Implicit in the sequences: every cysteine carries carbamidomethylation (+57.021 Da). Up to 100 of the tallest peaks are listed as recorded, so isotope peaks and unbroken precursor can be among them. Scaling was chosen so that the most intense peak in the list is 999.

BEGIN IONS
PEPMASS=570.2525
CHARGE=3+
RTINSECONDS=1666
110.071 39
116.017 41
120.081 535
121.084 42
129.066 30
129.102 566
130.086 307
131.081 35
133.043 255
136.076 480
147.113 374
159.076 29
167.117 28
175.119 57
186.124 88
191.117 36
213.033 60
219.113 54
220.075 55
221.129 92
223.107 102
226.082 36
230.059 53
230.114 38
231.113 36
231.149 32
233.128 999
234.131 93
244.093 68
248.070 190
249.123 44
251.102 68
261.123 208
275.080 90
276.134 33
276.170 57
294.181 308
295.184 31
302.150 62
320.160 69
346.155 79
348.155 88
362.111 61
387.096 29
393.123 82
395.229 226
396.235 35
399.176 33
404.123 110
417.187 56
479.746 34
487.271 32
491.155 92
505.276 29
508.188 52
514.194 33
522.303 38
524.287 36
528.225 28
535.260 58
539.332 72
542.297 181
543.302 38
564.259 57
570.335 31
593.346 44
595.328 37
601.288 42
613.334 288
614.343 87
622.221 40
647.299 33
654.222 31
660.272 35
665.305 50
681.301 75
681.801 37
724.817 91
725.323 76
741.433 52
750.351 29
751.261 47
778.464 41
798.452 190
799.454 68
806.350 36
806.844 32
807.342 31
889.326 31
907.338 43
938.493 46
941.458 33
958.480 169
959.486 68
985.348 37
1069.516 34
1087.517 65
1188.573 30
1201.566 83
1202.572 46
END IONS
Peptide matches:
1. PYSCNECGKAFTFK	99%
Modifications: only the fixed ones | Calculated monoisotopic mass: 1707.7385 Da | Error: -1.7 ppm | Bond coverage: 13 of 13
Annotation:
mz,ion
147.113,y1
294.181,y2
395.229,y3
542.297,y4
613.334,y5
741.433,y6
798.452,y7
958.480,y8
479.746,y8++
1087.517,y9
1201.566,y10
601.288,y10++
681.301,y11++
724.817,y12++
806.350,y13++
261.123,b2
348.155,b3
508.188,b4
129.102,y1-H2O
130.086,y1-NH3
276.170,y2-H2O
524.287,y4-H2O
595.328,y5-H2O
941.458,y8-NH3
1069.516,y9-H2O
535.260,y9-H2O++
233.128,a2
320.160,a3
186.124,GK internal
191.117,AF-CO internal
219.113,AF internal
220.075,SC-CO internal
221.129,FT-CO internal
223.107,YS-CO internal
226.082,NE-H2O internal
230.059,SC-H2O internal
231.113,FT-H2O internal
244.093,NE internal
248.070,SC internal
249.123,FT internal
251.102,YS internal
275.080,CN internal
346.155,CGK internal
362.111,SCN internal
404.123,CNE internal
491.155,SCNE internal
120.081,imm. F
133.043,imm. C(cam)
136.076,imm. Y
121.084,imm. F isotope
234.131,a2 isotope
295.184,y2 isotope
396.235,y3 isotope
543.302,y4 isotope
614.343,y5 isotope
681.801,y11++ isotope
725.323,y12++ isotope
799.454,y7 isotope
959.486,y8 isotope
1202.572,y10 isotope

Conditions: The sample: run type: standard. Which fragmentation method? HCD. Sample: chemically synthesised peptides.